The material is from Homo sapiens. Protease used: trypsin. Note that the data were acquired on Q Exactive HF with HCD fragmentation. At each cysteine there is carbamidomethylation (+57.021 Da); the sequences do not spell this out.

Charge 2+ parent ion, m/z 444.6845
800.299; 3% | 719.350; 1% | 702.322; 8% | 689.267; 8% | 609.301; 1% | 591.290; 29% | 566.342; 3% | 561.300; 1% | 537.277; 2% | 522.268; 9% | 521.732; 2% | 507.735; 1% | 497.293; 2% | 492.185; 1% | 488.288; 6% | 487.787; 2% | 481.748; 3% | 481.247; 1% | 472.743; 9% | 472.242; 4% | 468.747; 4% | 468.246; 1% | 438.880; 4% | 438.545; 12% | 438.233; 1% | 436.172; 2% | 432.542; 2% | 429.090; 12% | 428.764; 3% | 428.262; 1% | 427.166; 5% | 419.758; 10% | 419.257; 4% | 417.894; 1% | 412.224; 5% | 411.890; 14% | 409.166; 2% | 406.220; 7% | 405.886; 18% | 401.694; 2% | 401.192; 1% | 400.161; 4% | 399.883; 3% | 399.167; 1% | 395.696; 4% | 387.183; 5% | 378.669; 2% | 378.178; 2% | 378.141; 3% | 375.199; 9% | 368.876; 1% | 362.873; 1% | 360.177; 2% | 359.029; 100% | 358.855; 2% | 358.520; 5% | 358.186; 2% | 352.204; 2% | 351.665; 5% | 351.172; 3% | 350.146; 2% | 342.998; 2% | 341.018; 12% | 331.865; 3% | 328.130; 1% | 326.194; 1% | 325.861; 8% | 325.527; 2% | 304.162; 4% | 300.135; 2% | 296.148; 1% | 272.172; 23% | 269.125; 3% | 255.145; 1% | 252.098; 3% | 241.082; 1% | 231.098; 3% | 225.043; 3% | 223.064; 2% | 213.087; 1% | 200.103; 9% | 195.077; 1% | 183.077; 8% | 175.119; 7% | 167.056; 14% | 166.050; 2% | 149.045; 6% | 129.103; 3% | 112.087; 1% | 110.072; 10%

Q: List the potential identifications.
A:
  AQS[Phospho]FAER	99%

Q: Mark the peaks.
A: 175.12 = y1; 304.16 = y2; 375.20 = y3; 522.27 = y4; 689.27 = y5; 409.17 = y6²⁺; 200.10 = b2; 591.29 = y5-H3PO4; 296.15 = y5-H3PO4²⁺; 719.35 = y6-H3PO4; 800.30 = y6-NH3; 360.18 = y6-H3PO4²⁺; 400.16 = y6-H2O²⁺; 183.08 = b2-NH3; 269.13 = b3-H3PO4; 395.70 = p-H3PO4²⁺; 436.17 = p-NH3²⁺; 112.09 = immonium R-NH3

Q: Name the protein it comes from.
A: Phosphoribosyl pyrophosphate synthase-associated protein 2 (PRPSAP2, O60256), residues 196 to 202.

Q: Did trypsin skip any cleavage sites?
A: There are none.